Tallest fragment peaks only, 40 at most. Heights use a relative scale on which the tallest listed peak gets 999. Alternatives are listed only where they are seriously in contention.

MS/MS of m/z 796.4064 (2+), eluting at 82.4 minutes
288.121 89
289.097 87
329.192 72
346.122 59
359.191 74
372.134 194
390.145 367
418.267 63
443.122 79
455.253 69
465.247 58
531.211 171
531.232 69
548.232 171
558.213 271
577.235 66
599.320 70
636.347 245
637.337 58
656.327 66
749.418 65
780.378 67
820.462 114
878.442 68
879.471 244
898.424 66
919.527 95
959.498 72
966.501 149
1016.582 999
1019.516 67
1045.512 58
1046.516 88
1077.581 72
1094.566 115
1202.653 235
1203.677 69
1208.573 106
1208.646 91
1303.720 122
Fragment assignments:
  418.267 y4
  636.347 y6
  749.418 y7
  820.462 y8
  919.527 y9
  1016.582 y10
  1202.653 y11
  1303.720 y12
  289.097 b2
  390.145 b3
  372.134 b3-18
  558.213 b4-18
  599.320 internal PVAISM
Plausible peptides:
- C[Propionamide]NTWPVAISMLASK	99%
Mods: propionamide on C1
Chemical formula: C70H114N18O20S2
Monoisotopic mass: 1590.7898 Da
Mass error: +5.3 ppm
Bonds covered: 8 of 13
Protein's organism: Homo sapiens
Neutral mass: 1590.798 Da
Specificity: one end was not made by the enzyme
Residues whose order the peaks leave open: C1-N2, S9-M10, L11-K14

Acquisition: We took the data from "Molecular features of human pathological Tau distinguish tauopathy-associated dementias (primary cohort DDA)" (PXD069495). This one is from Homo sapiens. Recorded for this sample: material: cerebral cortex; clinical group: Alzheimer disease; extract: sarkosyl-insoluble fraction. Protease used: trypsin. Run on timsTOF Pro.